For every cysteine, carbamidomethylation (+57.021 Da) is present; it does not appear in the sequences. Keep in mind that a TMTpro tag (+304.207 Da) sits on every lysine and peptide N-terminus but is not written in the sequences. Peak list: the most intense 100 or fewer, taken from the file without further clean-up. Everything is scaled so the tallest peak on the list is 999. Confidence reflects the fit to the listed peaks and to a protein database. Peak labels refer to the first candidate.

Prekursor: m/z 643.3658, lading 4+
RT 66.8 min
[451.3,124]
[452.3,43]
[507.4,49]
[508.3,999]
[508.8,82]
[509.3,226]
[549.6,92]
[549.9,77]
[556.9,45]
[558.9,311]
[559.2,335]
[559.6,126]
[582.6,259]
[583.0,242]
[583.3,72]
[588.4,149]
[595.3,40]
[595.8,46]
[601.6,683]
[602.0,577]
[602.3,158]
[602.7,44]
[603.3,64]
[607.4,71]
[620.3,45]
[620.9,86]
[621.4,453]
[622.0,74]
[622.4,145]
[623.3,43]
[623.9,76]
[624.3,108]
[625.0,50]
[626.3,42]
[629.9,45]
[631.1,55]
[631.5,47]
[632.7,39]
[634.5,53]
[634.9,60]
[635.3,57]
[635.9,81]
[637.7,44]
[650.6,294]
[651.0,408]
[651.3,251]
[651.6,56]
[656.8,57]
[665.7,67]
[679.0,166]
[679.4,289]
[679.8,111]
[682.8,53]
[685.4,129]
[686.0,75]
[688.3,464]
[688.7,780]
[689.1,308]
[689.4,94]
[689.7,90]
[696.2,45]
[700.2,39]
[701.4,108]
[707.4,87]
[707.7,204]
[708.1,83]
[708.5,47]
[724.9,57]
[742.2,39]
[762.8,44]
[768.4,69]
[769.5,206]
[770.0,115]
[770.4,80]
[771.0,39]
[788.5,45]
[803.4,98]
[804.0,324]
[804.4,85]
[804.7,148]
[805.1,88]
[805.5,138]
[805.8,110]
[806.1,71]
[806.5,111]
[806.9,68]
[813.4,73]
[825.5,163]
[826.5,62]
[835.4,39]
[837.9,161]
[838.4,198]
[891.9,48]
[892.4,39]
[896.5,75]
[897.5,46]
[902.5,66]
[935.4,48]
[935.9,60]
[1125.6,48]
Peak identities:
m/z 451.3: y1
m/z 452.3: y1 13C
m/z 508.3: y2
m/z 559.2: b15³⁺
m/z 588.4: b3
m/z 601.6: y9²⁺ or b17³⁺
m/z 620.9: b11²⁺
m/z 621.4: y3
m/z 651.0: b18³⁺
m/z 685.4: b12²⁺
m/z 688.7: b19³⁺
m/z 701.4: b4
m/z 768.4: y4
m/z 769.5: b14²⁺
m/z 788.5: b5
m/z 825.5: y5
m/z 826.5: y5 13C
m/z 837.9: b15²⁺
m/z 896.5: y6
m/z 897.5: y6 13C
Putative peptide: VALLSGGGSGHEPAHAGFIGK
Assignment confidence: 99%
Modified residues: only the fixed ones; Matched intensity: 37%; Bonds covered: 12 of 20; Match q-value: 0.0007; Measured neutral mass: 2569.434 Da

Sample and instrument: Organism: Macaca mulatta. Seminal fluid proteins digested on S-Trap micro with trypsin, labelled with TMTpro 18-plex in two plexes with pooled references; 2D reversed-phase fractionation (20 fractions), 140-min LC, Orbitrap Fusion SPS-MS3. Peptides were produced with trypsin as the protease. Spectrometer: Orbitrap Fusion. MS2 resolution: low (0.5 m/z tolerance).